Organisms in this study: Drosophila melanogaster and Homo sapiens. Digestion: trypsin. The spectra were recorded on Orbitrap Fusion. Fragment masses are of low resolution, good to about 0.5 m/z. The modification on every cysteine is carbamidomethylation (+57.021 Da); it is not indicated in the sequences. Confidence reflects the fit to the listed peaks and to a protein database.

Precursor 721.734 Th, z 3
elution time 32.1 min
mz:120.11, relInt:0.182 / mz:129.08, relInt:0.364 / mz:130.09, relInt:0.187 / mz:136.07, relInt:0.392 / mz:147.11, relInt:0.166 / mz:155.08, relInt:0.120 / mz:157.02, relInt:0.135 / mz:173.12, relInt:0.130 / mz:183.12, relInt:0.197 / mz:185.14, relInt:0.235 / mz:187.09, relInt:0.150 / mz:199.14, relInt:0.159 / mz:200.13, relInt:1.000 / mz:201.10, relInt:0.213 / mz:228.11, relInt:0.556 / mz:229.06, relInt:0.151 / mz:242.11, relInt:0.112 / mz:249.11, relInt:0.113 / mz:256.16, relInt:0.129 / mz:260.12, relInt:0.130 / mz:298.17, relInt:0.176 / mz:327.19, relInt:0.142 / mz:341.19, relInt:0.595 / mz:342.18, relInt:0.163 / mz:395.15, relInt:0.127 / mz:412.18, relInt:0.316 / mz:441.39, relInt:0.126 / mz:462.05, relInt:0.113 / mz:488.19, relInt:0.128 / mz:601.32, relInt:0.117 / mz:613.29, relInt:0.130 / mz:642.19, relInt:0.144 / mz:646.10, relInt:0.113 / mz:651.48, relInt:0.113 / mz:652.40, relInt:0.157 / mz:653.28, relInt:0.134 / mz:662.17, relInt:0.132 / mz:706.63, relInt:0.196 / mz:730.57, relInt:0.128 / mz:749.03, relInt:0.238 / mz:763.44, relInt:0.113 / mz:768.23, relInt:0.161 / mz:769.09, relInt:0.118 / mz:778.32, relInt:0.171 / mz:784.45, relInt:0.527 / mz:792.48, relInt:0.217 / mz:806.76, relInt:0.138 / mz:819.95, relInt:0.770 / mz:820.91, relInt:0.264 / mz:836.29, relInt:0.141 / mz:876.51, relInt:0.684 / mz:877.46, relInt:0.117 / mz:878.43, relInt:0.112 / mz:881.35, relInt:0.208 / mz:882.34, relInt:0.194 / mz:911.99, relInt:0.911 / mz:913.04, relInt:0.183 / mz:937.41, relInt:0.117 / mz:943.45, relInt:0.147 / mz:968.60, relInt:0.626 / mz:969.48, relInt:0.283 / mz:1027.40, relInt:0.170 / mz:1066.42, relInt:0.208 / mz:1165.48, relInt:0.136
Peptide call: NLLAIAATTEVEFKEATTIK (confident, 99%)
Modified residues: none
Calculated monoisotopic mass: 2162.1835 Da
Share of listed intensity explained: 54%
Bond coverage: 13 of 19
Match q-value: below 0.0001
Organism: Drosophila melanogaster
Marked peaks: 120.11 -> imm F | 129.08 -> y1-H2O | 147.11 -> y1 | 200.13 -> a2 | 228.11 -> b2 | 242.11 -> y2-H2O | 260.12 -> y2 | 341.19 -> b3 | 395.15 -> b4-NH3 | 412.18 -> b4 | 646.10 -> y18 3+ | 662.17 -> y6 | 749.03 -> y13 2+ | 768.23 -> b8 | 784.45 -> y14 2+ | 819.95 -> y15 2+ | 876.51 -> y16 2+ | 911.99 -> y17 2+ | 937.41 -> y8 | 968.60 -> y18 2+ | 1066.42 -> y9 | 1165.48 -> y10